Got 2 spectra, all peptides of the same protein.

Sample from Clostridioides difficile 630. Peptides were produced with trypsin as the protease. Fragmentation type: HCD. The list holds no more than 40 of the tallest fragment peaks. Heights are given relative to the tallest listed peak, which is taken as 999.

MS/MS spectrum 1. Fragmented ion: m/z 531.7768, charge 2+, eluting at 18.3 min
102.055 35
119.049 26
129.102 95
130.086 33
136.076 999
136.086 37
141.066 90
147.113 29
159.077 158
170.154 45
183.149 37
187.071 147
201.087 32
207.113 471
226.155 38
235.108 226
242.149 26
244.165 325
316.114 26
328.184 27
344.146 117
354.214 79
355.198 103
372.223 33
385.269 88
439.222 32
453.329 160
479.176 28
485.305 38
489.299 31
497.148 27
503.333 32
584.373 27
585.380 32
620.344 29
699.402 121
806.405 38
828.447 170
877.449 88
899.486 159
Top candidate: YAEDVIQPK
Assignment confidence: 0.99
Identified fragments: 136.076 [immonium Y] | 207.113 [a2] | 244.165 [y2] | 235.108 [b2] | 828.447 [y7] | 899.486 [y8] | 699.402 [y6] | 344.146 [int. EDV] | 355.198 [y3-NH3] | 129.102 [y1-H2O] | 354.214 [y3-H2O] | 226.155 [y2-H2O] | 485.305 [y4] | 102.055 [immonium E] | 130.086 [y1-NH3] | 372.223 [y3] | 201.087 [int. AE] | 147.113 [y1] | 479.176 [b4] | 328.184 [int. DVI] | 584.373 [y5] | 242.149 [int. IQ] | 316.114 [int. AED]

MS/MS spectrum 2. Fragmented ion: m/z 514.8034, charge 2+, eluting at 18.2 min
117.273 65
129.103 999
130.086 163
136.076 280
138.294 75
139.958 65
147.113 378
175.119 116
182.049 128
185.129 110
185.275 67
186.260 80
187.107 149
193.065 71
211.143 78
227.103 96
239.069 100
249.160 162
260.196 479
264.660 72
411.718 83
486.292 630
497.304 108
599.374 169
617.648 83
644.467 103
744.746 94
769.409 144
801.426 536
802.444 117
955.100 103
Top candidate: KVSDIPEIK
Assignment confidence: 0.99
Identified fragments: 129.103 [y1-H2O] | 486.292 [y4] | 801.426 [y7] | 260.196 [y2] | 147.113 [y1] | 599.374 [y5] | 130.086 [y1-NH3] | 187.107 [int. VS] | 769.409 [b7] | 227.103 [int. PE] | 211.143 [b2-NH3]

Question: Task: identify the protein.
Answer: Multidrug efflux pump (CD630_24070, Q181Y9).

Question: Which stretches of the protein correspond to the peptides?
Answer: YAEDVIQPK (157-165), KVSDIPEIK (583-591).

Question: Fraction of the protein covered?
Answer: In residues: 18 of 1044, or 2%.